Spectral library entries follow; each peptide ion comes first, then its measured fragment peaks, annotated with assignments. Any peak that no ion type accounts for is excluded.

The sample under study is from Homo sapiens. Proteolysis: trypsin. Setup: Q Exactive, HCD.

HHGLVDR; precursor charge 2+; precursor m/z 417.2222
productMz:110.071; height:1.00; ion:imm. H | productMz:112.087; height:0.09; ion:imm. R-NH3 | productMz:158.092; height:0.12; ion:y1-NH3+
productMz:175.119; height:0.59; ion:y1+ | productMz:195.087; height:0.08; ion:HG internal | productMz:247.130; height:0.09; ion:a2+
productMz:273.119; height:0.06; ion:y2-NH3+ | productMz:275.125; height:0.28; ion:b2+ | productMz:348.692; height:0.50; ion:y6++
productMz:408.219; height:0.07; ion:precursor-H2O++ | productMz:502.298; height:0.09; ion:y4+ | productMz:559.319; height:0.92; ion:y5+
productMz:696.377; height:0.41; ion:y6+
Posterior probability: 0.99

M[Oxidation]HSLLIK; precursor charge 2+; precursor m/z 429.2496
productMz:110.071; height:0.66; ion:imm. H | productMz:129.102; height:1.00; ion:y1-H2O+ | productMz:130.086; height:0.80; ion:y1-NH3+
productMz:147.113; height:0.88; ion:y1+ | productMz:221.103; height:0.19; ion:b2-CH4SO+ | productMz:260.197; height:0.22; ion:y2+
productMz:285.101; height:0.19; ion:b2+ | productMz:314.207; height:0.10; ion:SLL internal | productMz:355.731; height:0.12; ion:y6++
productMz:372.133; height:0.08; ion:b3+ | productMz:397.250; height:0.17; ion:precursor-CH4SO++ | productMz:467.205; height:0.12; ion:b4-H2O+
productMz:485.217; height:0.17; ion:b4+ | productMz:534.303; height:0.11; ion:b5-CH4SO+ | productMz:573.397; height:0.20; ion:y5+
productMz:598.300; height:0.28; ion:b5+ | productMz:710.455; height:0.07; ion:y6+
Posterior probability: 0.99

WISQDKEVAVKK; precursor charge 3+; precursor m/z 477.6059
productMz:129.102; height:1.00; ion:y1-H2O+ | productMz:130.086; height:0.15; ion:y1-NH3+ | productMz:147.113; height:0.24; ion:y1+
productMz:159.091; height:0.44; ion:imm. W | productMz:272.176; height:0.45; ion:a2+ | productMz:275.208; height:0.18; ion:y2+
productMz:445.313; height:0.17; ion:y4+ | productMz:471.929; height:0.08; ion:precursor-NH3+++ | productMz:544.381; height:0.11; ion:y5+
productMz:566.321; height:0.54; ion:y10++ | productMz:622.863; height:0.26; ion:y11++ | productMz:673.423; height:0.12; ion:y6+
productMz:870.397; height:0.08; ion:b7-NH3+ | productMz:916.544; height:0.13; ion:y8+
Posterior probability: 0.99